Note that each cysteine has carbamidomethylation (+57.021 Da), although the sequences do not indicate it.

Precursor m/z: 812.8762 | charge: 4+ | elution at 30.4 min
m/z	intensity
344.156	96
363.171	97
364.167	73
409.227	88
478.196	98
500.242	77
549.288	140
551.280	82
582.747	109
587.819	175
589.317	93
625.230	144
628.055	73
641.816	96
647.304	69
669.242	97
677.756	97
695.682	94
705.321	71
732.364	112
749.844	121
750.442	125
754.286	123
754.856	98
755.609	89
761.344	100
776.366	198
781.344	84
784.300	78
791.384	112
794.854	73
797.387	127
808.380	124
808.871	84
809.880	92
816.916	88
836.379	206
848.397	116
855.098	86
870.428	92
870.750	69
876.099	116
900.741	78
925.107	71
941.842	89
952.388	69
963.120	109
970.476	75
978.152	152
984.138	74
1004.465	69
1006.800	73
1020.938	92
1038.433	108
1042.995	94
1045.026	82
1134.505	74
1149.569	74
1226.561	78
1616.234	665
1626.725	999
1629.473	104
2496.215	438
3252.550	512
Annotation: y5 at 549.288, y8 +TAD at 836.379, y11++ +PIK at 587.819, y16++ at 848.397, y20++ at 1042.995, y20+++ at 695.682, y22++ +NV at 1149.569, y24 +PT at 2496.215, b3 +FSQ at 363.171, b4 +D at 478.196, b5 +M(+15.99) at 625.230, b25+++ at 900.741, b21-NH3++ at 1134.505, parent-H2O++++ at 808.380
Peptide matches:
  FSQDM(+15.99)QPTNVFGGKDGYGEPIKTADGGIM(+15.99)R (90%)
Mods: oxidation on M5 and oxidation on M29 | Theoretical neutral mass: 3247.4914 Da | Share of listed intensity explained: 23% | Cleavages seen: 10 of 29 | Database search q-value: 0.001 | Protein match: TonB-dependent receptor (CCNA_00210, A0A0H3C4Q2) | Position in protein: 425-454 | Taxon: Caulobacter vibrioides | Order not fixed by the main ion series: F1-Q3, P7-T8, N9-V10, F11-K14, D15-E19, P20-K22, T23-D25, G26-R30

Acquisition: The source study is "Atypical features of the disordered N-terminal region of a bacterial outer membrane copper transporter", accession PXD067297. organism=Caulobacter vibrioides NA1000. Periplasmic/OM extraction with Zwittergent, FASP digestion with trypsin or trypsin/Glu-C, nanoElute C18 column, timsTOF Pro PASEF, Mascot search. The sample: strain: NA1000; medium: PYE. Digestion: trypsin. What were the spectra measured on? timsTOF Pro.